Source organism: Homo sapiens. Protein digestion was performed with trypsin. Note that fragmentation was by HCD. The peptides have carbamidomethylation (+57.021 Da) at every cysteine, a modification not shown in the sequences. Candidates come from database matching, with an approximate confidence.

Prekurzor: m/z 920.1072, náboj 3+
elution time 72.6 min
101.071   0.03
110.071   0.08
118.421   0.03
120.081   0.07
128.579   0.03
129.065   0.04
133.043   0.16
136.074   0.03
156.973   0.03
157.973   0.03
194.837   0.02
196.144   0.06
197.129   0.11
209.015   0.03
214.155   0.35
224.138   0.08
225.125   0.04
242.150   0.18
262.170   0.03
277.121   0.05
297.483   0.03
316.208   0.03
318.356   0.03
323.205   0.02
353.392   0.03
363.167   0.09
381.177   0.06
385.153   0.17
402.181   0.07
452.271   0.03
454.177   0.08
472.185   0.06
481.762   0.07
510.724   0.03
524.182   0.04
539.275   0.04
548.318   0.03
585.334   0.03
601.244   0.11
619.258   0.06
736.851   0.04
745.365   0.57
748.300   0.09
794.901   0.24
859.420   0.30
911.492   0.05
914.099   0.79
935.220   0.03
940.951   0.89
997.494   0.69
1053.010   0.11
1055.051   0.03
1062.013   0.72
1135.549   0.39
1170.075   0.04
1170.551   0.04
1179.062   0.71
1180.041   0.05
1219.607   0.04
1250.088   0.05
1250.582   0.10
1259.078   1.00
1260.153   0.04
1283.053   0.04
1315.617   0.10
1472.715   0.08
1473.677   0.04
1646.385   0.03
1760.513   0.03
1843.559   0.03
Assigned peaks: 481.762 (y8^2) | 539.275 (y9^2 +D) | 745.365 (y12^2 +PWE) | 794.901 (y13^2 +V) | 859.420 (y14^2 +E) | 940.951 (y15^2 +Y) | 997.494 (y16^2 +I) | 1062.013 (y17^2 +E) | 1135.549 (y18^2 +F) | 1179.062 (y19^2 +S) | 1259.078 (y20^2 +C) | 1315.617 (y21^2 +L) | 242.150 (b2 +QL) | 402.181 (b3 +C) | 736.851 (y12-NH3^2) | 1053.010 (y17-H2O^2) | 1170.551 (y19-NH3^2) | 224.138 (b2-H2O) | 225.125 (b2-NH3) | 385.153 (b3-NH3) | 472.185 (b4-NH3) | 619.258 (b5-NH3) | 748.300 (b6-NH3) | 101.071 (a1) | 214.155 (a2) | 914.099 (parent-H2O^3) | 197.129 (internal VP) | 524.182 (internal CSFE) | 120.081 (imm F) | 133.043 (imm C(cam)) | 136.074 (imm Y)
ID: QLCSFEIYEVPWEDRMSLVNSR (confidence 70%) or QLCSFQ(+0.98)IYEVPWEDRMSLVNSR (confidence 20%)
More than one peptide fits the precursor and some of the fragments.
Precursor neutral mass: 2757.300 Da